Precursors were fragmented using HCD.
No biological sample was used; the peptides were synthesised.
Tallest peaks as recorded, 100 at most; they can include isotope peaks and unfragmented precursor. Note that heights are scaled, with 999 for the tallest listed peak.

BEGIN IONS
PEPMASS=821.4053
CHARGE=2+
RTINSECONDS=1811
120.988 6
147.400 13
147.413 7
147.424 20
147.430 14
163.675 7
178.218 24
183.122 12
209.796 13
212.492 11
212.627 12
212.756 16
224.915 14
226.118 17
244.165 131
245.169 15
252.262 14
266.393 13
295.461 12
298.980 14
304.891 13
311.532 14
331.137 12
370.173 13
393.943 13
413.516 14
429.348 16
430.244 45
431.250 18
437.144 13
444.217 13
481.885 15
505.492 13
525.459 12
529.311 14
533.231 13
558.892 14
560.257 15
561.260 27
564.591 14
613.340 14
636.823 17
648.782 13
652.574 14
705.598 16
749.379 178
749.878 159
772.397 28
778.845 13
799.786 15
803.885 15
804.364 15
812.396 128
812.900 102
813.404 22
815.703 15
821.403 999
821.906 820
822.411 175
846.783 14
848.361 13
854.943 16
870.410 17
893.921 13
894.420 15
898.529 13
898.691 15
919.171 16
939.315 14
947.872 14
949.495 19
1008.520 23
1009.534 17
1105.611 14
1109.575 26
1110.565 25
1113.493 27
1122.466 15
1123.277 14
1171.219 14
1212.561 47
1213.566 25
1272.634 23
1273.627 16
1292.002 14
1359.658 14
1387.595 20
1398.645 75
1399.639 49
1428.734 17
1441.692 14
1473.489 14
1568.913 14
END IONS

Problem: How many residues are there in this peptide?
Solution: Residue count: 14.

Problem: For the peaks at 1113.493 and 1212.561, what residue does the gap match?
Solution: For a gap of 99.068, the match is valine (V), with residue mass 99.068.

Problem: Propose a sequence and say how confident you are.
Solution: GSPQYTHVNEVWPK, high

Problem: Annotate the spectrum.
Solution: 226.118 PQ internal; 244.165 y2; 245.169 y2 M+1; 370.173 b4; 430.244 y3; 431.250 y3 M+1; 529.311 y4; 533.231 b5; 636.823 y10^2+; 749.379 y12^2+; 749.878 y12^2+ M+1; 772.397 y6; 812.396 prec-H2O^2+; 812.900 prec-H2O^2+ M+1; 813.404 prec-H2O^2+ M+2; 821.403 prec^2+; 821.906 prec^2+ M+1; 822.411 prec^2+ M+2; 870.410 b8; 1008.520 y8; 1109.575 y9; 1113.493 b10; 1212.561 b11; 1213.566 b11 M+1; 1272.634 y10; 1273.627 y10 M+1; 1398.645 b12; 1399.639 b12 M+1

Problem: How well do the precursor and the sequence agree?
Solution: Since the calculated m/z is 821.4046, the error works out to +0.8 ppm.

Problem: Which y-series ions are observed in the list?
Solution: y2, y3, y4, y6, y8, y9, y10 and y12.

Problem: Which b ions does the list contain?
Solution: b4, b5, b8, b10, b11 and b12.